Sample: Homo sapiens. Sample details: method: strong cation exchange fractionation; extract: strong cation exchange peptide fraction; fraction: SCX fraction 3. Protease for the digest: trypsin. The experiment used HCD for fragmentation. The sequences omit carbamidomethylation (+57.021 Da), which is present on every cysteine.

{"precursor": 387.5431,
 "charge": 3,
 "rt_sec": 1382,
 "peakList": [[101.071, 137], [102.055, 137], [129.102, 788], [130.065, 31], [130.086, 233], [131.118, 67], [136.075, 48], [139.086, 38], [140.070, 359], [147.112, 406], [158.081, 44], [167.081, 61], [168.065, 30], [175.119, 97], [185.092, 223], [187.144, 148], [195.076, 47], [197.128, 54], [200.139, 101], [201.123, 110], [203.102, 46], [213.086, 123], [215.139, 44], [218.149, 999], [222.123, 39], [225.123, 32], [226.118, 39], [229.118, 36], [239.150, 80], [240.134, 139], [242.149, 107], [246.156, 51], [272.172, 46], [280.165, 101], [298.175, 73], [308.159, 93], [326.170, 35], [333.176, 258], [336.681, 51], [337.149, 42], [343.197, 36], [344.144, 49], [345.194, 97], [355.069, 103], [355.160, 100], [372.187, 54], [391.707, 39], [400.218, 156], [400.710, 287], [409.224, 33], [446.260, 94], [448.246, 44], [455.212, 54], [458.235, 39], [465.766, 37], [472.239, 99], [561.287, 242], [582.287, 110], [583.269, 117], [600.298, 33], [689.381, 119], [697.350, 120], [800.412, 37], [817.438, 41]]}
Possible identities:
1. ETIQKDLDAK [0.99]
Chemical formula: C49H85N13O19 | Precursor error: -0.9 ppm | Share of listed intensity explained: 69% | Bonds covered: 8 of 9 | Species: Homo sapiens | Order not fixed by the main ion series: E1-T2
Annotation:
imm Q: 101.071
a1: 102.055
y1-H2O: 129.102
y1-NH3: 130.086
y1: 147.112
int TI-CO: 187.144
int TI-H2O: 197.128
y2-H2O: 200.139
y2-NH3: 201.123
a2: 203.102
b2-H2O: 213.086
int TI: 215.139
y2: 218.149
int DL: 229.118
int IQ: 242.149
b3-H2O: 326.170
y3: 333.176
y6-NH3 2+: 336.681
int TIQ: 343.197
int DLD: 344.144
y6 2+: 345.194
int QKD: 372.187
y7-H2O 2+: 400.218
y7-NH3 2+: 400.710
y7 2+: 409.224
y4: 446.260
b4-NH3: 455.212
y8 2+: 465.766
b4: 472.239
y5: 561.287
y6: 689.381
b6-H2O: 697.350
y7-NH3: 800.412
y7: 817.438